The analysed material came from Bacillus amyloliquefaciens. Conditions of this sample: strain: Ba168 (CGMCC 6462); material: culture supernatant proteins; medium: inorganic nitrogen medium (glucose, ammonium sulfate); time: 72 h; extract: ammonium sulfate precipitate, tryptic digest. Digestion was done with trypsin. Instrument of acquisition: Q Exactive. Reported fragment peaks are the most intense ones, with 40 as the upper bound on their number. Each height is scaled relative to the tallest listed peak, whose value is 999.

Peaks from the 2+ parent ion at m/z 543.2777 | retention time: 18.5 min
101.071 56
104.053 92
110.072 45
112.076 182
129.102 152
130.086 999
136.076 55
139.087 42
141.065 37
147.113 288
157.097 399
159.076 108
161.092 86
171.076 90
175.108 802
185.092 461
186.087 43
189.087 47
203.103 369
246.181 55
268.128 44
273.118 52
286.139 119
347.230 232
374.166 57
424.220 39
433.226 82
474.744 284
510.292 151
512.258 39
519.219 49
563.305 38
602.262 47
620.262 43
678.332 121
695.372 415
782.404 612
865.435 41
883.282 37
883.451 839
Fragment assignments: imm. Q (101.071); y1-H2O (129.102); y1-NH3 (130.086); imm. Y (136.076); y1 (147.113); int TS-CO (161.092); int TS-H2O (171.076); a2 (175.108); b2-H2O (185.092); int GQ (186.087); int TS (189.087); b2 (203.103); y2 (246.181); int SGQ (273.118); b3-H2O (286.139); y3 (347.230); int TSGQ (374.166); y8-H2O++ (433.226); y4 (510.292); y6 (695.372); y7 (782.404); y8-H2O (865.435); y8 (883.451)
Best candidate: TTTSGQYTVK 0.99
Elemental formula: C46H76N12O18
Monoisotopic mass: 1084.5401 Da
Precursor mass error: +0.7 ppm
Explained intensity: 79%
Specificity: one end was not made by the enzyme